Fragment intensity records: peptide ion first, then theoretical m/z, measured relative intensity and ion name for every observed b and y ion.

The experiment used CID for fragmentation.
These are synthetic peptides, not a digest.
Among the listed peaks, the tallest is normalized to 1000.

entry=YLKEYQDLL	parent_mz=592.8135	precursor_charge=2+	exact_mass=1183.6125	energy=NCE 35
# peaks
#1 245.186 <90> y_2
#2 277.155 <170> b_2
#3 360.213 <250> y_3
#4 405.250 <140> b_3
#5 413.211 <20> b_6(2+)
#6 454.740 <20> y_7(2+)
#7 470.724 <300> b_7(2+)
#8 488.271 <90> y_4
#9 527.266 <1000> b_8(2+)
#10 534.292 <60> b_4
#11 651.335 <40> y_5
#12 697.356 <140> b_5
#13 780.377 <110> y_6
#14 825.414 <270> b_6
#15 908.472 <490> y_7
#16 940.441 <360> b_7
#17 1053.525 <310> b_8
END

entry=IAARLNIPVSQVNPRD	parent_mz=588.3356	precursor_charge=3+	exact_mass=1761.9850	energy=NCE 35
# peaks
#1 290.146 <10> y_2
#2 300.659 <10> y_5(2+)
#3 320.200 <30> b_6(2+)
#4 364.688 <30> y_6(2+)
#5 376.742 <110> b_7(2+)
#6 387.199 <320> y_3
#7 408.204 <240> y_7(2+)
#8 412.267 <140> b_4
#9 425.269 <320> b_8(2+)
#10 474.803 <290> b_9(2+)
#11 501.242 <910> y_4
#12 506.265 <890> y_9(2+)
#13 518.319 <180> b_10(2+)
#14 525.351 <110> b_5
#15 562.807 <80> y_10(2+)
#16 582.348 <30> b_11(2+)
#17 600.310 <540> y_5
#18 631.883 <660> b_12(2+)
#19 639.394 <180> b_6
#20 688.904 <410> b_13(2+)
#21 728.369 <180> y_6
#22 737.430 <30> b_14(2+)
#23 752.478 <1000> b_7
#24 754.421 <60> y_13(2+)
#25 789.939 <120> y_14(2+)
#26 815.401 <500> y_7
#27 825.458 <50> y_15(2+)
#28 914.469 <80> y_8
#29 948.599 <220> b_9
#30 1011.522 <140> y_9
#31 1035.631 <30> b_10
#32 1163.690 <20> b_11
END

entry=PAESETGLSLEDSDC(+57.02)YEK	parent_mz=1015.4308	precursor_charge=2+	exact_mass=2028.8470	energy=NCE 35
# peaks
#1 298.140 <30> b_3
#2 385.172 <40> b_4
#3 439.219 <40> y_3
#4 514.214 <70> b_5
#5 599.249 <230> y_4
#6 615.262 <70> b_6
#7 623.251 <20> y_10(2+)
#8 672.284 <40> b_7
#9 714.276 <80> y_5
#10 785.368 <160> b_8
#11 801.308 <340> y_6
#12 823.349 <30> y_14(2+)
#13 872.400 <100> b_9
#14 916.335 <310> y_7
#15 931.386 <30> y_16(2+)
#16 966.904 <50> y_17(2+)
#17 985.484 <140> b_10
#18 1045.378 <370> y_8
#19 1114.526 <140> b_11
#20 1158.462 <330> y_9
#21 1229.553 <170> b_12
#22 1245.494 <1000> y_10
#23 1316.585 <30> b_13
#24 1358.578 <180> y_11
#25 1415.599 <450> y_12
#26 1431.612 <140> b_14
#27 1516.647 <320> y_13
#28 1591.643 <30> b_15
#29 1645.690 <30> y_14
#30 1732.722 <90> y_15
#31 1754.706 <20> b_16
#32 1861.764 <20> y_16
#33 1883.749 <50> b_17
END

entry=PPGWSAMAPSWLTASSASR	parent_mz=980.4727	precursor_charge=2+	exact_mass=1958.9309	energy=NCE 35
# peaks
#1 420.220 <20> y_4
#2 438.214 <50> b_4
#3 507.252 <40> y_5
#4 525.246 <30> b_5
#5 533.270 <10> y_10(2+)
#6 578.289 <50> y_6
#7 596.283 <40> b_6
#8 617.315 <10> y_12(2+)
#9 679.337 <80> y_7
#10 682.835 <20> y_13(2+)
#11 718.354 <20> y_14(2+)
#12 727.323 <80> b_7
#13 761.870 <30> y_15(2+)
#14 792.421 <70> y_8
#15 798.360 <200> b_8
#16 854.909 <20> y_16(2+)
#17 883.420 <30> y_17(2+)
#18 895.413 <30> b_9
#19 931.946 <110> y_18(2+)
#20 1065.532 <40> y_10
#21 1162.585 <1000> y_11
#22 1168.524 <30> b_11
#23 1233.622 <410> y_12
#24 1281.609 <30> b_12
#25 1364.663 <260> y_13
#26 1382.656 <20> b_13
#27 1435.700 <170> y_14
#28 1453.693 <20> b_14
#29 1522.732 <220> y_15
#30 1540.725 <10> b_15
#31 1708.811 <30> y_16
#32 1765.833 <30> y_17
#33 1785.827 <20> b_18
#34 1862.885 <10> y_18
END

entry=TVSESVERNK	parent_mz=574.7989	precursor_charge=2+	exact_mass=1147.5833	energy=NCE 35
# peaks
#1 201.123 <90> b_2
#2 261.156 <30> y_2
#3 288.155 <30> b_3
#4 366.704 <40> y_6(2+)
#5 417.257 <210> y_3
#6 431.225 <70> y_7(2+)
#7 444.725 <10> b_8(2+)
#8 474.741 <1000> y_8(2+)
#9 501.746 <20> b_9(2+)
#10 504.230 <30> b_5
#11 524.275 <100> y_9(2+)
#12 546.299 <150> y_4
#13 645.368 <90> y_5
#14 732.341 <250> b_7
#15 861.442 <80> y_7
#16 888.442 <60> b_8
#17 948.474 <530> y_8
#18 1002.485 <60> b_9
END

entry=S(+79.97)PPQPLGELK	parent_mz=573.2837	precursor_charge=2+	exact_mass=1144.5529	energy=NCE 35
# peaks
#1 260.197 <260> y_2
#2 265.058 <180> b_2
#3 362.111 <10> b_3
#4 389.239 <90> y_3
#5 441.258 <500> y_8(2+)
#6 446.261 <270> y_4
#7 490.170 <380> b_4
#8 559.345 <50> y_5
#9 587.223 <30> b_5
#10 656.398 <600> y_6
#11 700.307 <140> b_6
#12 784.456 <1000> y_7
#13 881.509 <170> y_8
#14 886.371 <50> b_8
#15 978.562 <10> y_9
#16 999.455 <90> b_9
END

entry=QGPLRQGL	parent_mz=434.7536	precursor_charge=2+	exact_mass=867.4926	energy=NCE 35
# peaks
#1 132.102 <60> y_1
#2 186.087 <80> b_2
#3 189.123 <230> y_2
#4 317.182 <280> y_3
#5 340.696 <40> b_6(2+)
#6 342.214 <420> y_6(2+)
#7 369.206 <130> b_7(2+)
#8 370.724 <40> y_7(2+)
#9 396.224 <30> b_4
#10 473.283 <1000> y_4
#11 552.325 <80> b_5
#12 586.367 <30> y_5
#13 680.384 <20> b_6
#14 683.420 <220> y_6
#15 740.441 <20> y_7
END

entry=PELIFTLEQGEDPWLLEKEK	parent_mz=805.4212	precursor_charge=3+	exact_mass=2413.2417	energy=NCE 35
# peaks
#1 227.103 <20> b_2
#2 340.187 <160> b_3
#3 404.250 <30> y_3
#4 453.271 <80> b_4
#5 521.800 <360> y_8(2+)
#6 533.293 <40> y_4
#7 579.314 <40> y_9(2+)
#8 600.339 <50> b_5
#9 643.835 <20> y_10(2+)
#10 646.377 <70> y_5
#11 672.346 <100> y_11(2+)
#12 701.387 <50> b_6
#13 736.375 <80> y_12(2+)
#14 759.461 <60> y_6
#15 814.471 <20> b_7
#16 857.438 <140> y_14(2+)
#17 907.962 <360> y_15(2+)
#18 943.513 <40> b_8
#19 945.540 <40> y_7
#20 981.496 <1000> y_16(2+)
#21 1038.038 <490> y_17(2+)
#22 1042.593 <240> y_8
#23 1070.054 <20> b_18(2+)
#24 1071.572 <20> b_9
#25 1094.580 <940> y_18(2+)
#26 1134.575 <10> b_19(2+)
#27 1157.620 <40> y_9
#28 1159.102 <90> y_19(2+)
#29 1257.636 <20> b_11
#30 1343.684 <30> y_11
#31 1372.663 <110> b_12
#32 1471.743 <10> y_12
END

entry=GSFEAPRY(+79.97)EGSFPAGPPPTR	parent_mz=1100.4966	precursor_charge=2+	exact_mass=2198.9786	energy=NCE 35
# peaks
#1 373.219 <20> y_3
#2 470.272 <60> y_4
#3 492.209 <10> b_5
#4 567.325 <290> y_5
#5 606.804 <20> y_12(2+)
#6 624.346 <330> y_6
#7 695.383 <40> y_7
#8 728.319 <10> y_13(2+)
#9 745.363 <40> b_7
#10 788.827 <10> b_14(2+)
#11 792.436 <1000> y_8
#12 806.369 <120> y_14(2+)
#13 854.896 <530> y_15(2+)
#14 890.414 <600> y_16(2+)
#15 939.505 <210> y_9
#16 954.936 <30> y_17(2+)
#17 988.392 <90> b_8
#18 1013.441 <20> b_19(2+)
#19 1026.537 <90> y_10
#20 1028.470 <480> y_18(2+)
#21 1071.986 <60> y_19(2+)
#22 1083.558 <570> y_11
#23 1117.435 <130> b_9
#24 1174.456 <60> b_10
#25 1212.601 <70> y_12
#26 1261.489 <40> b_11
#27 1408.557 <310> b_12
#28 1455.630 <50> y_13
#29 1505.610 <20> b_13
#30 1576.647 <180> b_14
#31 1611.732 <10> y_14
#32 1633.668 <240> b_15
#33 1708.784 <20> y_15
#34 1730.721 <30> b_16
END